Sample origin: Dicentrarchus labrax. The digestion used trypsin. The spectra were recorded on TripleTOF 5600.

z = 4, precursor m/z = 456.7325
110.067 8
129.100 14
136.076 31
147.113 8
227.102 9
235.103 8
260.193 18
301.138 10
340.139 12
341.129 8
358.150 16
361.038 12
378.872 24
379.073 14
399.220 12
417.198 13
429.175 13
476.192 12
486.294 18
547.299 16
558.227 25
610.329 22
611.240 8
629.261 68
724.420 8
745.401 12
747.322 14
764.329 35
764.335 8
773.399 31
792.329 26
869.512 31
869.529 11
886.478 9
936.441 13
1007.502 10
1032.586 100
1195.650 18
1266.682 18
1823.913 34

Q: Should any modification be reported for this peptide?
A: The answer is no.

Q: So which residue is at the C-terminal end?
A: It is lysine (K).

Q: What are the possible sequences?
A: GYHAEAYYNRLPELK
Confidence: confident, 99%

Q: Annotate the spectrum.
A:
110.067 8 unassigned
129.100 14 unassigned
136.076 31 immonium Y
147.113 8 y1
227.102 9 int. PE
235.103 8 unassigned
260.193 18 y2
301.138 10 unassigned
340.139 12 b3-18
341.129 8 unassigned
358.150 16 b3
361.038 12 unassigned
378.872 24 unassigned
379.073 14 unassigned
399.220 12 y9^3
417.198 13 unassigned
429.175 13 unassigned
476.192 12 unassigned
486.294 18 y4
547.299 16 int. YNRL
558.227 25 b5
610.329 22 unassigned
611.240 8 unassigned
629.261 68 b6
724.420 8 unassigned
745.401 12 unassigned
747.322 14 unassigned
764.329 35 unassigned
764.335 8 a7
773.399 31 unassigned
792.329 26 b7
869.512 31 y7
869.529 11 unassigned
886.478 9 unassigned
936.441 13 unassigned
1007.502 10 unassigned
1032.586 100 y8
1195.650 18 y9
1266.682 18 y10
1823.913 34 prec

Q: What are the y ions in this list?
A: y1, y2, y4, y7, y8, y9 and y10.

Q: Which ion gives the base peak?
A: What appears at m/z 1032.586 is y8, namely the last 8 residues (YNRLPELK), charge 1+.

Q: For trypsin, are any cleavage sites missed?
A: Cleavage did not occur after R10; the total is 1.

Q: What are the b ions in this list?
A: b3, b5, b6 and b7.